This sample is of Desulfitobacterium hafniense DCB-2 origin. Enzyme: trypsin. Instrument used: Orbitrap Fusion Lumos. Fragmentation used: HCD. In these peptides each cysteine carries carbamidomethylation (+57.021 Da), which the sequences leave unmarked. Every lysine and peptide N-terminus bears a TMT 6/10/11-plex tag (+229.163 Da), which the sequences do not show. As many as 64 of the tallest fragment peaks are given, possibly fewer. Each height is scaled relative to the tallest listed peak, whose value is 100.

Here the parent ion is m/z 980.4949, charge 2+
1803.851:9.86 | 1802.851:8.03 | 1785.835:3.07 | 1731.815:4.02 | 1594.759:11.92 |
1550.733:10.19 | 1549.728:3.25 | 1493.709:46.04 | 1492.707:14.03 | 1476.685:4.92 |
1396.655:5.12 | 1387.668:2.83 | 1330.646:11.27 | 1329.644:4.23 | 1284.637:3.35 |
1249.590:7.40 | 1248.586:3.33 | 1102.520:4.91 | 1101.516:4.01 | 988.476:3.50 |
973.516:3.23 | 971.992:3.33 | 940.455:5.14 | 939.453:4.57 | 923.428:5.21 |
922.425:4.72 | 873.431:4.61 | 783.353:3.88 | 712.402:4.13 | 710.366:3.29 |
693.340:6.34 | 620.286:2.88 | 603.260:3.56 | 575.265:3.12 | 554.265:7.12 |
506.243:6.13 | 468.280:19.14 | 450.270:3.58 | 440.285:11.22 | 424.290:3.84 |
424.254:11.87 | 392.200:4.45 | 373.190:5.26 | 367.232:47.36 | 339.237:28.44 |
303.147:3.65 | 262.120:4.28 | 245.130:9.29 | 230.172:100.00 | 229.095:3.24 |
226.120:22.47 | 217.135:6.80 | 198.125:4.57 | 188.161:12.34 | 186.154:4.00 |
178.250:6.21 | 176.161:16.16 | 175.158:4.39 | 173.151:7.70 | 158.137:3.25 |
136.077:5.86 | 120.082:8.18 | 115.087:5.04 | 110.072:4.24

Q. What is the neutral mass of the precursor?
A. 1958.975 Da, where the mass equals 2 times (m/z − 1.00728).

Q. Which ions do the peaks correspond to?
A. 110.07 imm H; 120.08 imm F; 136.08 imm Y; 230.17 cleaved tag; 339.24 a1+; 367.23 b1+; 373.19 PQF internal; 392.20 PFF internal; 440.29 a2+; 450.27 b2-H2O+; 468.28 b2+; 506.24 PFFN internal; 554.27 y4+; 620.29 PFFNN internal; 693.34 y5-NH3+; 710.37 y5+; 712.40 b4+; 783.35 PFFNNY internal; 873.43 y6+; 973.52 b6+; 1101.52 y8+; 1102.52 y8+ 13C; 1248.59 y9+; 1492.71 y11+

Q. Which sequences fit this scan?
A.
#1 HTPFFNNYRPQFY 0.99

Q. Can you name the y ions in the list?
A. y4, y5, y6, y8, y9 and y11.